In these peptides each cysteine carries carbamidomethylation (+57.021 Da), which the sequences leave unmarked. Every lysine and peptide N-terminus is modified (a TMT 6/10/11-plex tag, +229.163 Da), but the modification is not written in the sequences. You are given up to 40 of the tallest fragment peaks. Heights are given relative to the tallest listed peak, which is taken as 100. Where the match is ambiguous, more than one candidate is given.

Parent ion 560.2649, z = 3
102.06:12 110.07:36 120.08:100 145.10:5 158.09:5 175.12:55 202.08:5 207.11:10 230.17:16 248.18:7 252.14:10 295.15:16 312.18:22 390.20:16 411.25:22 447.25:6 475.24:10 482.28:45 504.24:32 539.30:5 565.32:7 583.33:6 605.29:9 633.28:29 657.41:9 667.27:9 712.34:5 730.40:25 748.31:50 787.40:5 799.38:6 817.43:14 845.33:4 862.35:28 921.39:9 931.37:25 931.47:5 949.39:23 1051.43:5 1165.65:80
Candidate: CNEDNSFTAVHR
Chance of being right: 99%
PTMs: only the fixed ones
Chemical formula: C66[13C]4H108N21[15N]O24S
Calculated mass: 1677.7732 Da
Mass error: -0.2 ppm
Intensity explained: 78%
Bonds covered: 11 of 11
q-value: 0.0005
Protein's organism: Nematostella vectensis
Neutral mass: 1677.773 Da
Stretches of unproven order: none
Explained peaks: 102.06 Imm-E, 110.07 Imm-H, 120.08 Imm-F, 158.09 y1-NH3, 175.12 y1, 202.08 int NS, 230.17 whole tag, 295.15 y2-NH3, 312.18 y2, 390.20 b1, 411.25 y3, 482.28 y4, 504.24 b2, 565.32 y5-H2O, 583.33 y5, 605.29 a3, 633.28 b3, 730.40 y6, 748.31 b4, 817.43 y7, 845.33 b5-NH3, 862.35 b5, 921.39 a6, 931.37 b6-H2O, 931.47 y8, 949.39 b6

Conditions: Origin (species): Nematostella vectensis. Experimental condition: material: decellularized mesoglea (extracellular matrix). The protease used was trypsin. Run on Q Exactive.